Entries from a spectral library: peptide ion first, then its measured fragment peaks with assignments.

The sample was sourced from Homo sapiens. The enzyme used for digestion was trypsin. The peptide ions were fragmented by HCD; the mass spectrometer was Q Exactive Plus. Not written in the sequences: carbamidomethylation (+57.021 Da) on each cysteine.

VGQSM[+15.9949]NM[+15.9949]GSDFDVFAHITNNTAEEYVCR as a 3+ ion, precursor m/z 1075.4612
```text
84.045; 224 = E-H2O immonium
97.388; 203
101.071; 768 = Q immonium
110.072; 934 = H immonium
120.081; 243 = F immonium
157.097; 181 = b2
174.124; 165
175.119; 221 = y1
186.087; 157 = int. GQ
209.103; 131 = int. AH
223.155; 101 = int. HI-CO
235.075; 178 = int. SM[+15.9949]
251.150; 146 = int. HI
257.160; 142 = a3
273.119; 97 = int. GQS
285.156; 481 = b3
335.149; 215 = y2
349.117; 111 = int. SM[+15.9949]N
372.188; 180 = b4
434.218; 172 = y3
501.212; 97 = b5-H2O
519.223; 122 = b5
597.281; 219 = y4
616.240; 112 = b6-NH3
726.323; 230 = y5
795.354; 100 = y13-NH3^2+
803.867; 543 = y13^2+
839.386; 180 = y14^2+
855.365; 209 = y6
864.362; 101
878.355; 188 = b16^2+
912.919; 278 = y15^2+
926.402; 256 = y7
962.454; 245 = y16^2+
976.416; 106 = b18-H2O^2+
980.748; 106 = y25^3+
1019.970; 134 = y17^2+
1021.444; 121
1027.451; 299 = y8
1033.127; 106
1042.448; 111 = b19^2+
1048.458; 229
1054.130; 306 = parent-CH4SO^3+
1069.788; 271 = parent-NH3^3+
1093.501; 265 = y18^2+
1141.494; 278 = y9
1151.013; 215 = y19^2+
1194.532; 158 = y20^2+
1195.032; 283 = y20^2+ isotope
1214.536; 170 = y21-NH3^2+
1223.042; 815 = y21^2+
1255.539; 353 = y10
1264.560; 178 = y22-CH4SO^2+
1296.559; 251 = y22^2+
1321.583; 144 = y23-CH4SO^2+
1345.072; 121 = y23-NH3^2+
1353.579; 228 = y23^2+
1354.083; 466 = y23^2+ isotope
1356.585; 999 = y11
1395.105; 100
1438.610; 123
1469.667; 352 = y12
1471.115; 121
1606.722; 129 = y13
```
Confidence in the match: firm, 99%

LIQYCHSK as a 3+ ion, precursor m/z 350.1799
```text
84.045; 65 = Q-NH3 immonium
84.081; 164 = K-NH3 immonium
86.097; 999 = L/I immonium
101.060; 12
101.071; 43 = Q immonium
101.108; 12 = K immonium
102.055; 25
110.072; 114 = H immonium
120.081; 47
129.102; 160 = y1-H2O
130.086; 52 = y1-NH3
131.118; 53
133.043; 48 = C(cam) immonium
136.076; 65 = Y immonium
147.113; 65 = y1
155.081; 13
157.133; 16
169.133; 11
175.119; 45
197.128; 20
199.180; 189 = a2
201.123; 17
216.134; 17 = y2-H2O
225.098; 26 = int. HS
225.123; 18
226.118; 12
227.175; 18 = b2
234.144; 63 = y2
235.627; 42
237.062; 13
238.621; 16
242.149; 31 = int. IQ
244.165; 15
247.107; 64
255.073; 12
264.134; 14
266.121; 14 = y4^2+
272.109; 13
291.143; 13
294.155; 44
298.097; 26 = int. CH
309.631; 13
333.188; 15
347.652; 16 = y5^2+
353.192; 22 = y3-H2O
371.203; 58 = y3
393.671; 18
394.163; 21
402.676; 107 = y6-H2O^2+
403.168; 143 = y6-NH3^2+
411.681; 16 = y6^2+
450.705; 16
468.222; 13 = y7^2+
470.246; 21
471.291; 20
497.282; 14
513.224; 12 = y4-H2O
531.234; 47 = y4
544.197; 13
572.192; 13
587.301; 20
694.297; 68 = y5
805.328; 20 = y6-NH3
822.354; 28 = y6
```
Confidence in the match: firm, 99%

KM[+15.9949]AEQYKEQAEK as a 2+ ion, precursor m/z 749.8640
```text
83.267; 89
83.270; 183
83.318; 31
83.323; 57
83.326; 144
83.373; 20
83.381; 38
84.081; 324 = K-NH3 immonium
97.385; 54
97.389; 29
101.108; 31 = a1
112.087; 24
129.102; 304 = y1-H2O
147.113; 77 = y1
157.109; 34
158.964; 20
167.118; 22
175.119; 257
177.102; 20
195.114; 25
212.139; 108 = b2-CH4SO
219.080; 55
240.098; 21
258.145; 36 = y2-H2O
276.138; 60 = b2
276.155; 40 = y2
329.146; 56 = int. AEQ
347.174; 22 = b3
347.192; 106 = y3
457.242; 31 = y4-H2O
475.251; 62 = y4
586.281; 26 = y5-H2O
604.291; 60 = y5
612.292; 30 = b10^2+
644.810; 51
653.817; 167 = y11-CH4SO^2+
671.384; 150
676.810; 26 = b11^2+
685.815; 202 = y11^2+
693.243; 69
708.856; 78
709.355; 135
717.864; 999 = parent-CH4SO^2+
718.923; 21
719.418; 91
719.902; 74
727.421; 101
729.273; 21
740.428; 188
740.858; 55 = parent-H2O^2+
740.923; 289
741.352; 145 = parent-NH3^2+
741.750; 78
753.446; 46
767.339; 23 = b6
895.451; 66
1006.481; 28 = b8-H2O
1023.508; 87 = y8
1088.544; 21 = b9-CH4SO
1152.549; 60 = b9
1223.582; 170 = b10
1306.622; 27 = y11-CH4SO
1323.741; 63
1370.625; 26 = y11
```
Confidence in the match: firm, 99%

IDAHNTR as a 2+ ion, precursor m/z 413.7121
```text
84.045; 23
84.081; 218
86.097; 999 = L/I immonium
101.108; 31
110.071; 702 = H immonium
112.087; 31 = R-NH3 immonium
115.087; 25
129.102; 311
130.086; 89
136.076; 25
138.066; 26
147.112; 135
158.964; 90
159.076; 44
164.920; 25
169.097; 29
175.119; 139 = y1
181.108; 157 = int. AH-CO
183.112; 60
192.077; 25
200.139; 33
201.123; 137 = a2
209.103; 319 = int. AH
215.139; 283
226.154; 37
229.118; 234 = b2
244.165; 318
245.169; 357
248.160; 40
264.137; 493 = y4^2+
276.166; 64 = y2
282.137; 45
290.160; 38
299.656; 542 = y5^2+
301.140; 54
305.181; 74
308.171; 47
316.205; 34
324.130; 44 = int. DAH
326.652; 29 = b6^2+
339.651; 39
347.665; 26
348.165; 44 = y6-H2O^2+
348.653; 31 = y6-NH3^2+
356.669; 78
357.169; 560 = y6^2+
390.209; 321 = y3
398.686; 34
404.706; 56 = parent-H2O^2+
405.198; 27 = parent-NH3^2+
405.709; 58
409.218; 28
434.223; 22
521.255; 67
524.246; 32
527.268; 210 = y4
581.268; 38
598.304; 365 = y5
620.324; 121
691.361; 190
696.304; 37 = y6-NH3
700.319; 59
713.331; 541 = y6
723.313; 28
```
Confidence in the match: firm, 99%